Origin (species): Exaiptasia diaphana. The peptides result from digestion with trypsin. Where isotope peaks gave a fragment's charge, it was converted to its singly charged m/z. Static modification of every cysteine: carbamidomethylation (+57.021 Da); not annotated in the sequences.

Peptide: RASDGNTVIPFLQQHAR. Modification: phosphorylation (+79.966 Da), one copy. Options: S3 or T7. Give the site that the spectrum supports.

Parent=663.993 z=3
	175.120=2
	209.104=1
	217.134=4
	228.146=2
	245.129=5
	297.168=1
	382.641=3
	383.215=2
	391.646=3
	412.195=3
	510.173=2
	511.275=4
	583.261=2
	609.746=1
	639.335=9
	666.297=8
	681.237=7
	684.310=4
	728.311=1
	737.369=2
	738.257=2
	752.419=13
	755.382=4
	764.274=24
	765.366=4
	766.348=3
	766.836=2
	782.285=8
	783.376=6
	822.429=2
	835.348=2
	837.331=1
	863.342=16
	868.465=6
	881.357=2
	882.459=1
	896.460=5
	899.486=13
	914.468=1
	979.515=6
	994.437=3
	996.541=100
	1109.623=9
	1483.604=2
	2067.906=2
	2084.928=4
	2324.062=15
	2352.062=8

The modification sits at S3, so the peptide is RAS(ph)DGNTVIPFLQQHAR. It is S3, and not T7, that fits b4 at 510.173 and b6 at 681.237.

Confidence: 99%
Annotation: y1 +R (175.120); y3 +HA (383.215); y4 +Q (511.275); y5 +Q (639.335); y6 +L (752.419); y7 +F (899.486); y8 +P (996.541); y9 +I (1109.623); b2 +RA (228.146); b4 +S(ph)D (510.173); b6 +GN (681.237); b7 +T (782.285); b7^2 (391.646); b8 +V (881.357); b9 +I (994.437); y7-17 (882.459); y8-17 (979.515); b3-98 (297.168); b4-98 (412.195); b6-98 (583.261); b7-98 (684.310); b7-18 (764.274); b7-18^2 (382.641); b8-98 (783.376); b8-18 (863.342); b9-98 (896.460); internal-HA (209.104); internal-PF-28 (217.134); internal-PF (245.129)